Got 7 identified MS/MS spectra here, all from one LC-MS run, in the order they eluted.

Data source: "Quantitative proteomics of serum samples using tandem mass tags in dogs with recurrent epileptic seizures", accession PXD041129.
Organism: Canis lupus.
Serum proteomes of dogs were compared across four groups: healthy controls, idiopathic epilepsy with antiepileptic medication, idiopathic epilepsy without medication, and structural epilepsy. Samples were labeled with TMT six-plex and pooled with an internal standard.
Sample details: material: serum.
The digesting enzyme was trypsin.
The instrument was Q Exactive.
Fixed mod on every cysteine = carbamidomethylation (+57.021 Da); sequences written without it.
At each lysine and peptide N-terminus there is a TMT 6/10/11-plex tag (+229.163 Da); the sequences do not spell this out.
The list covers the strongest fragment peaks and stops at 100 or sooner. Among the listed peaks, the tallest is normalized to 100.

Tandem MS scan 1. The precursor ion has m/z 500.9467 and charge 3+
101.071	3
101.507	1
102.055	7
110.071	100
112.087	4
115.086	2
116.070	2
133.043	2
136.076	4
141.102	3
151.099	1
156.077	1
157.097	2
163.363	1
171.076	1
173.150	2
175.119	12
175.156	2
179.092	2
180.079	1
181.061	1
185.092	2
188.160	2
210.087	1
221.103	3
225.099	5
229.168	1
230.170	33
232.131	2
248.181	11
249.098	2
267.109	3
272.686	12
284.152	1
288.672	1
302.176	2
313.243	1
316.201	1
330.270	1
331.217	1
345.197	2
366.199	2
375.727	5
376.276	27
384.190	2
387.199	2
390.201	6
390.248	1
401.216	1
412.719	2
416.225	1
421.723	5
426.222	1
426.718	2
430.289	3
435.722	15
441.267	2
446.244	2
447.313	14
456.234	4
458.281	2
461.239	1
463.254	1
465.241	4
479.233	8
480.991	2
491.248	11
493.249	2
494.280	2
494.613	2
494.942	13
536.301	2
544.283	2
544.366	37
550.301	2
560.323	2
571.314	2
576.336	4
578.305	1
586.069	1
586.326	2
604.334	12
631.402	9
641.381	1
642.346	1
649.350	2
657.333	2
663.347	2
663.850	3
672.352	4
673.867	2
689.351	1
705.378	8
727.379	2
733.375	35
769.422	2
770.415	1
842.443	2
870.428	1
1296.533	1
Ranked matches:
1) CTLEHSPAK (very strong)
Theoretical neutral mass: 1499.8172 Da
Mass error: +0.7 ppm
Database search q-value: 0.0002
Labelled peaks:
102.055: Imm-E
110.071: Imm-H
133.043: Imm-C(cam)
157.097: internal SP-CO
185.092: internal SP
225.099: internal HS
230.170: intact tag
249.098: internal EH-H2O
267.109: internal EH
272.686: y3²⁺
316.201: y4²⁺
375.727: y5-H2O²⁺
376.276: y1
390.201: b1
426.718: b5-H2O²⁺
430.289: y2-NH3
435.722: b5²⁺
447.313: y2
463.254: a2
479.233: b6²⁺
491.248: b2
494.942: p-H2O³⁺
544.366: y3
576.336: a3
586.326: b3-H2O
604.334: b3
631.402: y4
705.378: a4
733.375: b4
842.443: a5
870.428: b5

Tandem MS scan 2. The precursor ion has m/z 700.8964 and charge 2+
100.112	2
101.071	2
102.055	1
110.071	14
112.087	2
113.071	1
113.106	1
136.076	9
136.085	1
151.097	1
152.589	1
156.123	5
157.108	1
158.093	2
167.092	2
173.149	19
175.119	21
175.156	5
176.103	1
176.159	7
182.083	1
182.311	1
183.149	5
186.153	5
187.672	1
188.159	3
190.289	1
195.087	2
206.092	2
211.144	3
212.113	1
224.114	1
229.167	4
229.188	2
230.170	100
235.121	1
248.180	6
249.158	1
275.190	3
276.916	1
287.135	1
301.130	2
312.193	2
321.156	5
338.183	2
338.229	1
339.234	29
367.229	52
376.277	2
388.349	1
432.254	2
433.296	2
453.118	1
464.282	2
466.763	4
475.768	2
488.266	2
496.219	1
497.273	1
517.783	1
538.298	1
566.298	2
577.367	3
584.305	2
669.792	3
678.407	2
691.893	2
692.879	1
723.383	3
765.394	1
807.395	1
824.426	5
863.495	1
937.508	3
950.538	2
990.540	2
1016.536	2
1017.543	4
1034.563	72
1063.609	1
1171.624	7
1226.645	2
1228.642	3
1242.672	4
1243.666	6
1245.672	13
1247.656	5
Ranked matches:
1) HPITGQSLYR (very strong)
Theoretical neutral mass: 1399.7775 Da
Mass error: +0.5 ppm
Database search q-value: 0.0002
Labelled peaks:
101.071: Imm-Q
110.071: Imm-H
112.087: Imm-R-NH3
136.076: Imm-Y
157.108: y1-H2O
158.093: y1-NH3
175.119: y1
183.149: internal PI-CO
211.144: internal PI
230.170: intact tag
287.135: internal TGQ
312.193: internal PIT
321.156: y2-NH3
338.183: y2
339.234: a1
367.229: b1
432.254: b6²⁺
464.282: b2
466.763: b7-H2O²⁺
475.768: b7²⁺
497.273: internal PITGQ
517.783: y9²⁺
538.298: y4
577.367: b3
584.305: internal PITGQS
678.407: b4
691.893: p-H2O²⁺
723.383: y6
807.395: y7-NH3
824.426: y7
863.495: b6
937.508: y8
1017.543: y9-NH3
1034.563: y9
1063.609: b8

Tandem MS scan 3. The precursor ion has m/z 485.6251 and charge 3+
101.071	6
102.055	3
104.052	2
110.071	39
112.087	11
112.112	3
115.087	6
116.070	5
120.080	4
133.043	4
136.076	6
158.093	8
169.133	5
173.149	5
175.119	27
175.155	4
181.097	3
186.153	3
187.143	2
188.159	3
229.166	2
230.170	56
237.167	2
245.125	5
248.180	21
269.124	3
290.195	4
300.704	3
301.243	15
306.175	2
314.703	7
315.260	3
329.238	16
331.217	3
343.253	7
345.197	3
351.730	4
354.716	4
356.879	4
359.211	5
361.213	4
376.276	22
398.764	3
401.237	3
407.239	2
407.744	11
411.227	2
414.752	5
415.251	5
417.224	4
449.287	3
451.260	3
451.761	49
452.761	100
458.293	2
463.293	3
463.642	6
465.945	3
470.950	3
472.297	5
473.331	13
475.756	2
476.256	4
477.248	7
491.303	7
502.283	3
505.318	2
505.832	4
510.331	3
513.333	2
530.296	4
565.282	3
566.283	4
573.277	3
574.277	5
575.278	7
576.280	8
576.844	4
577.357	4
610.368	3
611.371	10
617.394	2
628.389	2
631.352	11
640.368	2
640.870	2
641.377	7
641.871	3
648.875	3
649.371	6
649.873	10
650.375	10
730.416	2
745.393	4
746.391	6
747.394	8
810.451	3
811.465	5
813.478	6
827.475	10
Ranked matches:
1) LERPVTLNQR (very strong)
Theoretical neutral mass: 1453.8568 Da
Mass error: -2.3 ppm
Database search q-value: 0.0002
Protein's organism: Canis lupus
Labelled peaks:
101.071: Imm-Q
102.055: Imm-E
112.087: Imm-R-NH3
158.093: y1-NH3
175.119: y1
230.170: intact tag
314.703: b3²⁺
315.260: a1
343.253: b1
354.716: b4-NH3²⁺
417.224: y3
463.293: b6²⁺
472.297: b2
530.296: y4
576.844: b8²⁺
611.371: b3-NH3
628.389: b3
631.352: y5
640.870: b9²⁺
730.416: y6
810.451: y7-NH3
827.475: y7

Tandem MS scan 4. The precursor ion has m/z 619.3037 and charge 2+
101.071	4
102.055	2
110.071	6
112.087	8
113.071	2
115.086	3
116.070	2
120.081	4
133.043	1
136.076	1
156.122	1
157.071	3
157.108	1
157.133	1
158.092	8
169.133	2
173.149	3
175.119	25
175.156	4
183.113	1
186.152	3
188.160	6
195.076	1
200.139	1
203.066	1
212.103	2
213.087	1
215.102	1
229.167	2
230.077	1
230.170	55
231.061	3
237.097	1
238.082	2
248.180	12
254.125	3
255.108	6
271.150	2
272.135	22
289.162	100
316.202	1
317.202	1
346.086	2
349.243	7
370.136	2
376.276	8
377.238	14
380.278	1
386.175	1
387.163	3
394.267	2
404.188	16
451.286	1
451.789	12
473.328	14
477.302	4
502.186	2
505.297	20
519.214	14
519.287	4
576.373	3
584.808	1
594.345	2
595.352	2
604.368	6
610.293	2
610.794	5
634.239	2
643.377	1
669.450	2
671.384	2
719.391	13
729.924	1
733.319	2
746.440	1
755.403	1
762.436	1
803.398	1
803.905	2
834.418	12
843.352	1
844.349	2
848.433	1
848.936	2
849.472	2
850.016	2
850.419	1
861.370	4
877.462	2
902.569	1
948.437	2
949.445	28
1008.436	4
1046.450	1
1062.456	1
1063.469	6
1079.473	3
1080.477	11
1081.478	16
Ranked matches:
1) FQVDDDNR (very strong)
Theoretical neutral mass: 1236.5938 Da
Mass error: -0.7 ppm
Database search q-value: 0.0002
Protein's organism: Canis lupus
Labelled peaks:
101.071: Imm-Q
112.087: Imm-R-NH3
120.081: Imm-F
157.108: y1-H2O
158.092: y1-NH3
175.119: y1
203.066: internal DD-CO
215.102: internal VD
230.077: internal DN
230.170: intact tag
231.061: internal DD
271.150: y2-H2O
272.135: y2-NH3
289.162: y2
346.086: internal DDD
349.243: a1
377.238: b1
386.175: y3-H2O
387.163: y3-NH3
404.188: y3
477.302: a2
502.186: y4-NH3
505.297: b2
519.214: y4
576.373: a3
604.368: b3
610.293: p-H2O²⁺
610.794: p-NH3²⁺
634.239: y5
719.391: b4
834.418: b5
843.352: y7-H2O
844.349: y7-NH3
861.370: y7
949.445: b6

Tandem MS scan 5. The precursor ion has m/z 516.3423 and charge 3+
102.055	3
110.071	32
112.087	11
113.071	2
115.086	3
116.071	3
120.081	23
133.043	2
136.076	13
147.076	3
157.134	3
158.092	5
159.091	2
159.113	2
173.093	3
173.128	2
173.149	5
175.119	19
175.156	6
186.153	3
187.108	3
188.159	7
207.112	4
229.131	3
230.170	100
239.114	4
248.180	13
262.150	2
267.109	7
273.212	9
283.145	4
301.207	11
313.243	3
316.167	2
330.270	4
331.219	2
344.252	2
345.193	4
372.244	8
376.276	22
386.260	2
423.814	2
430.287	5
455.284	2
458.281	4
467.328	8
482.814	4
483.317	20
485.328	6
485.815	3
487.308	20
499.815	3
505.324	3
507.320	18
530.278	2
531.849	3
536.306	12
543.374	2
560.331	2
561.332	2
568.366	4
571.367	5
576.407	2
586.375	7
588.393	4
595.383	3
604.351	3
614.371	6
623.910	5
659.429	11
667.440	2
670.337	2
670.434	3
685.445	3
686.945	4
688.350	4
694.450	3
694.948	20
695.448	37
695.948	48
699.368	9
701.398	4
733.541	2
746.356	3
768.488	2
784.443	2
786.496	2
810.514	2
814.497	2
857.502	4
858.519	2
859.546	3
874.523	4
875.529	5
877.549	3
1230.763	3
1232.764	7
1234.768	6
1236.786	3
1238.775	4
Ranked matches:
1) AAIESIKK (strong)
Theoretical neutral mass: 1546.0063 Da
Mass error: -0.8 ppm
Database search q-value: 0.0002
Protein's organism: Canis lupus
Labelled peaks:
102.055: Imm-E
230.170: intact tag
273.212: a1
301.207: b1
344.252: a2
372.244: b2
376.276: y1
423.814: y3²⁺
467.328: y4²⁺
485.328: b3
531.849: y5²⁺
586.375: b7²⁺
588.393: y6²⁺
614.371: b4
623.910: y7²⁺
701.398: b5

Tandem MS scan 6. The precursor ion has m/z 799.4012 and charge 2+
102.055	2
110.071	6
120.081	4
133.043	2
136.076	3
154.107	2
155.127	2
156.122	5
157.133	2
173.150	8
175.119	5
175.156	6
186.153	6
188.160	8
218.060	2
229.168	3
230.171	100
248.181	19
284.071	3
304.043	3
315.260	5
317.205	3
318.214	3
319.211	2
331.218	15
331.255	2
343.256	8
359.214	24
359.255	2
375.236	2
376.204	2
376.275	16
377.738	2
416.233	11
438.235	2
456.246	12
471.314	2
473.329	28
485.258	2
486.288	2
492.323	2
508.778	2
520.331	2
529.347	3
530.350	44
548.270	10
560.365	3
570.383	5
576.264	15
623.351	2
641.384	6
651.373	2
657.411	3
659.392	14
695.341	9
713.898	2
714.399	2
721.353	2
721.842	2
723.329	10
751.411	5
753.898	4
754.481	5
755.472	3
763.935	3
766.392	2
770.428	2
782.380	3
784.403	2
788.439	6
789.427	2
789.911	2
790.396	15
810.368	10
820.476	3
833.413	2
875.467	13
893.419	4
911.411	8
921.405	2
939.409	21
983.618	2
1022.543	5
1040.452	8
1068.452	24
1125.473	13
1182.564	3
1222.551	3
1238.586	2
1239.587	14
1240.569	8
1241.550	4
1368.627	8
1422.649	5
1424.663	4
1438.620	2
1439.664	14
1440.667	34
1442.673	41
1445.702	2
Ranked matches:
1) EGCFSEEGPK (very strong)
Theoretical neutral mass: 1596.7860 Da
Mass error: +1.2 ppm
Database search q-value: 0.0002
Protein's organism: Canis lupus
Labelled peaks:
102.055: Imm-E
120.081: Imm-F
133.043: Imm-C(cam)
218.060: internal GC
230.171: intact tag
331.218: a1
359.214: b1
376.275: y1
416.233: b2
438.235: y6²⁺
473.329: y2
530.350: y3
548.270: a3
576.264: b3
641.384: y4-H2O
659.392: y4
695.341: a4
723.329: b4
770.428: y5-H2O
788.439: y5
790.396: p-H2O²⁺
810.368: b5
875.467: y6
911.411: a6
921.405: b6-H2O
939.409: b6
1022.543: y7
1040.452: a7
1068.452: b7
1125.473: b8
1182.564: y8
1222.551: y9-NH3
1239.587: y9

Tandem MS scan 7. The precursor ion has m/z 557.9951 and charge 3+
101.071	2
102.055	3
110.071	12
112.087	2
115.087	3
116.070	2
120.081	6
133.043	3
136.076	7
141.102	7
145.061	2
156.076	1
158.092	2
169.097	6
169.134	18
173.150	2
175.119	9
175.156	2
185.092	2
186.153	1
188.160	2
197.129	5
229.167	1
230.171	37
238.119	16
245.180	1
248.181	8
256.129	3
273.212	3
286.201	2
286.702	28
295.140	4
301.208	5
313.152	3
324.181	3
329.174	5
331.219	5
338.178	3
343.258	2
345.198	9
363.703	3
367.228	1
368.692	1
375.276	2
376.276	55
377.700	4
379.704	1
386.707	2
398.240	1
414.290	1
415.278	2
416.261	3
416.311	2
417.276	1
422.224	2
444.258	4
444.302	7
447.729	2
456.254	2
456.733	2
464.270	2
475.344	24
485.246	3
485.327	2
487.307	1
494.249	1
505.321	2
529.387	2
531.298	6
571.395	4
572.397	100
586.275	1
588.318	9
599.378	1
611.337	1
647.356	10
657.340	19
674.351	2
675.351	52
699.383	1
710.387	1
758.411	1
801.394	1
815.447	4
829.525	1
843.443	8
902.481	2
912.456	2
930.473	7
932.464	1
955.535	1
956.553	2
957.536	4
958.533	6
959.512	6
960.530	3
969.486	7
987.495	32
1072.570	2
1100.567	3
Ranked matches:
1) DVSGSPASGIPVK (very strong)
Theoretical neutral mass: 1670.9609 Da
Mass error: +1.5 ppm
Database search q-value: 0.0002
Labelled peaks:
141.102: internal PA-CO
145.061: internal SG
169.097: internal PA
169.134: internal PV-CO
185.092: internal SP
197.129: internal PV
230.171: intact tag
238.119: internal SPA-H2O
256.129: internal SPA
286.702: y3²⁺
313.152: internal GSPA
345.198: b1
376.276: y1
475.344: y2
531.298: b3
572.397: y3
588.318: b4
647.356: a5
657.340: b5-H2O
675.351: b5
815.447: a7
843.443: b7
902.481: a8
912.456: b8-H2O
930.473: b8
969.486: b9-H2O
987.495: b9